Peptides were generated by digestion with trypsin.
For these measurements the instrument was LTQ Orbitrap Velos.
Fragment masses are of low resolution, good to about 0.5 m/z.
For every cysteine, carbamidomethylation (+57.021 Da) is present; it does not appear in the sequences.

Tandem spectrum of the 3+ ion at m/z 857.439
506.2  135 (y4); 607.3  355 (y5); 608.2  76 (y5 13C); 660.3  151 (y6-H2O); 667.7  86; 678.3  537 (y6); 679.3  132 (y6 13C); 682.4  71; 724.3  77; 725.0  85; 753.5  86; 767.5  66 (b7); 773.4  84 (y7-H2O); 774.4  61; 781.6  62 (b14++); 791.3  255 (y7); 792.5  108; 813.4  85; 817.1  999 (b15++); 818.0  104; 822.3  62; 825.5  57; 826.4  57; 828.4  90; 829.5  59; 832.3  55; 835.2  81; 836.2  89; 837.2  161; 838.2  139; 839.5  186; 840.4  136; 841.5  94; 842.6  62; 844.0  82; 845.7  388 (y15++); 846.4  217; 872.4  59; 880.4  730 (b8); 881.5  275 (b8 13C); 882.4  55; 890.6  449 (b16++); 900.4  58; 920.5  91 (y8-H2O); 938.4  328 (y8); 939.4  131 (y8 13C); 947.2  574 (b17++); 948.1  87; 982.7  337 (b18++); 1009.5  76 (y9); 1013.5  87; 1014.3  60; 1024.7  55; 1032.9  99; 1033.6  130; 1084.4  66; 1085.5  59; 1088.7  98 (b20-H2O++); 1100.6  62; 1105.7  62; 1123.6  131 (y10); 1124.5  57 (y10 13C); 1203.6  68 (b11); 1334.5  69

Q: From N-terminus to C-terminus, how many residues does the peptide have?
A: 23 residues.

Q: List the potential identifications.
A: IPVTLDQIPPEMINAFIATEDSR [99%]

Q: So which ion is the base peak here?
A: The peak at m/z 817.1 is b15++: the first 15 residues (IPVTLDQIPPEMINA), charge 2+.

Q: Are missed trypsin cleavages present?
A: Missed sites: 0.

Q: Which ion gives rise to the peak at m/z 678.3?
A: Assignment for m/z 678.3: y6, i.e. the last 6 residues (ATEDSR), charge 1+.

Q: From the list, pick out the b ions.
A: b7, b8, b11, b14, b15, b16, b17 and b18.